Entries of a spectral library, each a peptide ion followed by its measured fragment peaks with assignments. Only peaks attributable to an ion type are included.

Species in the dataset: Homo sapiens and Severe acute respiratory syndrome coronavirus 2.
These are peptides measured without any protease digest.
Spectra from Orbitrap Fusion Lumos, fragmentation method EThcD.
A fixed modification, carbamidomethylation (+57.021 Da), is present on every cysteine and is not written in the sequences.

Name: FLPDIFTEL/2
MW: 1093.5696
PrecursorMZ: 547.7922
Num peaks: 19
120.080 23 immonium F
132.101 11 y1
213.087 47 int PD
233.164 24 a2
261.158 11 b2
326.171 39 int LPD
375.237 20 c3
473.237 23 b4
490.265 90 c4
509.263 13 y4
586.323 29 b5
603.346 39 c5
606.321 14 z5
622.348 18 y5
733.390 29 b6
834.430 30 b7
851.468 13 c7
963.482 36 b8
980.502 100 c8
Probability correct: 99%